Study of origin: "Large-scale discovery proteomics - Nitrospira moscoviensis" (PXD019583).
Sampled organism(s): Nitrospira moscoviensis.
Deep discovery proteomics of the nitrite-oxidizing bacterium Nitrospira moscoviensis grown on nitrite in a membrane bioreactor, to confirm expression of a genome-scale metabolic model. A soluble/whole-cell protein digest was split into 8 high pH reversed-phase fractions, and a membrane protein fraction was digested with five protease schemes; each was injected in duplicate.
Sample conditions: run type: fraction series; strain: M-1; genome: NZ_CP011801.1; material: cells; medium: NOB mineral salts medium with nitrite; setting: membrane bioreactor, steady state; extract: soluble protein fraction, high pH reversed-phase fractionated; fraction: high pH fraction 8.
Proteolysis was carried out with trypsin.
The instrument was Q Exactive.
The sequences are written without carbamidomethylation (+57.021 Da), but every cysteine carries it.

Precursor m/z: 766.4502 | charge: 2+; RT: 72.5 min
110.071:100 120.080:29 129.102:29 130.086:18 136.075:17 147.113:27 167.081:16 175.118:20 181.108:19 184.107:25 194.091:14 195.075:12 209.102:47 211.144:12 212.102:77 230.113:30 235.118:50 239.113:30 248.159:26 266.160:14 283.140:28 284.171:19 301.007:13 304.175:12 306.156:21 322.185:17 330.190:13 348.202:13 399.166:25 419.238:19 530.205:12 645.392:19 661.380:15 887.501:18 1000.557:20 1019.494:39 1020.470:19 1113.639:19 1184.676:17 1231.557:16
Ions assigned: y_1 +K at 147.113; y_2 +H at 284.171; y_7 at 887.501; y_11^2 at 661.380; b_2 +IP at 211.144; b_3 +H at 348.202; b_4 +A at 419.238; y_1-H2O at 129.102; y_1-NH3 at 130.086; y_2-H2O at 266.160; b_3-H2O at 330.190; int(PHA) at 306.156; int(HAI) at 322.185; immonium H at 110.071; immonium F at 120.080
Possible peptides:
- IPHAILLEIFTHK, 99%
PTMs: none; Formula: C74H118N18O17; Precursor mass error: -4.2 ppm; Explained intensity: 37%; Cleavages seen: 6 of 12; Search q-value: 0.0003; Protein's organism: Nitrospira moscoviensis; Precursor neutral mass: 1530.886 Da